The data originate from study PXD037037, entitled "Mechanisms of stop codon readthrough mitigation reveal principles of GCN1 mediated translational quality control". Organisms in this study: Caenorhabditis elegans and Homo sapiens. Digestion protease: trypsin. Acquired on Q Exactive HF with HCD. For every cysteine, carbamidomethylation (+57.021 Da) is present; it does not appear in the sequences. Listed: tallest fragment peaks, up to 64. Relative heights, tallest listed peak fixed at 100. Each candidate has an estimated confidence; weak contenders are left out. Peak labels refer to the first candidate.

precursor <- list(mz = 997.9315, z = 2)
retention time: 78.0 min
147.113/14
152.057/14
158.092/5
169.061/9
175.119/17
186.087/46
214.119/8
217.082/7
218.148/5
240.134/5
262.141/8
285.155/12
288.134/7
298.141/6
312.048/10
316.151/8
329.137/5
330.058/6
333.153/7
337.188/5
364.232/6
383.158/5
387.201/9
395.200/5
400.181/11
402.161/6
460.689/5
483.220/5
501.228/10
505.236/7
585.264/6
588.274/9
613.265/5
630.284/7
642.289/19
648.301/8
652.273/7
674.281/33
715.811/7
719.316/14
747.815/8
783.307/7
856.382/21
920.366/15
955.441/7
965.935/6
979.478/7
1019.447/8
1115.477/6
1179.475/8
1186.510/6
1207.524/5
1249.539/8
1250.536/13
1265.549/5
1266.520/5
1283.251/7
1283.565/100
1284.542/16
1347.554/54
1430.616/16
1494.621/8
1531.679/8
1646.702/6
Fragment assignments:
| m/z | ion |
|---|---|
| 158.092 | a(2) |
| 169.061 | b(2)-17 |
| 175.119 | y(1) |
| 186.087 | b(2) |
| 285.155 | b(3) |
| 298.141 | internal-VDT-18 |
| 316.151 | internal-VDT |
| 383.158 | b(4)-17 |
| 400.181 | b(4) |
| 483.220 | b(5)-18 |
| 501.228 | b(5) |
| 505.236 | y(4) |
| 588.274 | y(5)-64 |
| 630.284 | b(6)-18 |
| 648.301 | b(6) |
| 652.273 | y(5) |
| 674.281 | y(11)^2 |
| 719.316 | y(6)-64 |
| 747.815 | y(12)^2 |
| 783.307 | y(6) |
| 920.366 | y(7) |
| 955.441 | y(8)-64 |
| 1019.447 | y(8) |
| 1179.475 | y(9) |
| 1186.510 | y(10)-64 |
| 1283.565 | y(11)-64 |
| 1347.554 | y(11) |
| 1494.621 | y(12) |
| 1531.679 | y(13)-64 |
| 1646.702 | y(14)-64 |
Likeliest peptide: ANVDTFPACVHMM(ox)SNER, 0.90; ANVDTFPACVHM(ox)MSNER, 0.10
The peaks do not settle the modification site.
Elemental formula: C81H127N25O28S3; Monoisotopic mass: 1993.8445 Da; Mass error: +2.0 ppm; Bonds covered: 12 of 16; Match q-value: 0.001; From protein: Large ribosomal subunit protein uL16 (rpl-10L, Q09533); Residues: 41-57